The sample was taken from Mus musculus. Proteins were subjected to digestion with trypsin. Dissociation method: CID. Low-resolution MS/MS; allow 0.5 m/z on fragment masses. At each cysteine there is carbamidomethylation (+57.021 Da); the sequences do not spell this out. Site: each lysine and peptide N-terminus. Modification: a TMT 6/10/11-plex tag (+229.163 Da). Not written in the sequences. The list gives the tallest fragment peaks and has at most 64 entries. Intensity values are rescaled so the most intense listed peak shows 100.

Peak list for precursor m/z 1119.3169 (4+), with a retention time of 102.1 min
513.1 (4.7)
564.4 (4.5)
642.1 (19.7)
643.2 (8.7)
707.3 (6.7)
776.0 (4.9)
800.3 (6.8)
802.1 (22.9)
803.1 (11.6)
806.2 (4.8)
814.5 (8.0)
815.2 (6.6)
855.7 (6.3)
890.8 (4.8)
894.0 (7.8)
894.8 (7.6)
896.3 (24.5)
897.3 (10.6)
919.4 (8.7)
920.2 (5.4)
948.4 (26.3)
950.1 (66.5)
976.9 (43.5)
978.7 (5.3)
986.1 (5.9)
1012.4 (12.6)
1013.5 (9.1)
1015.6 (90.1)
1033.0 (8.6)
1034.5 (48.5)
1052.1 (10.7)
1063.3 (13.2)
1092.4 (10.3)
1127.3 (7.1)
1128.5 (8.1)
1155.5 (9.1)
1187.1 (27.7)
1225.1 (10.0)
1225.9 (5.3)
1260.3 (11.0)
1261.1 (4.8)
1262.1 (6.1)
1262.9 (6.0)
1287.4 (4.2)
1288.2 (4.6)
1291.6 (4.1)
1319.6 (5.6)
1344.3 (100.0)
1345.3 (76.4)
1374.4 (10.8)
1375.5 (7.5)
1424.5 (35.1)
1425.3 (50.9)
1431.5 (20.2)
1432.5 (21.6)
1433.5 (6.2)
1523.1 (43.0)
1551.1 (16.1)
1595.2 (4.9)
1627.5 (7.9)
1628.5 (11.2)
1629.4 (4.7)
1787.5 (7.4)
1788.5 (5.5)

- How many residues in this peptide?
  Residues: 37.

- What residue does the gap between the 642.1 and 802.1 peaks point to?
  The interval measures 160.0 and matches cysteine (C) with carbamidomethylation, residue mass 160.0.

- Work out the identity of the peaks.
  m/z 1015.6: y7
m/z 919.4: y15 2+
m/z 948.4: y16 2+
m/z 1033.0: y18 2+
m/z 1260.3: y21 2+
m/z 1344.3: y23 2+
m/z 896.3: y23 3+
m/z 1424.5: y24 2+
m/z 950.1: y24 3+
m/z 1551.1: y27 2+
m/z 1034.5: y27 3+
m/z 1063.3: y28 3+
m/z 1225.1: y32 3+
m/z 513.1: b3
m/z 642.1: b4
m/z 802.1: b5
m/z 1012.4: b7
m/z 1127.3: b8
m/z 1287.4: b9
m/z 1374.4: b10
m/z 1431.5: b11
m/z 1627.5: b13
m/z 814.5: b13 2+
m/z 1787.5: b14
m/z 1052.1: b17 2+
m/z 1262.1: b20 2+
m/z 1432.5: b25 2+
m/z 976.9: y17 2+ or y25-H2O 3+
m/z 643.2: b4 isotope
m/z 803.1: b5 isotope
m/z 1013.5: b7 isotope
m/z 1375.5: b10 isotope

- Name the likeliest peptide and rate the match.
    GLLECPLDCSGPVCPAFCFIGGGAVQLQEPVGTKPER - secure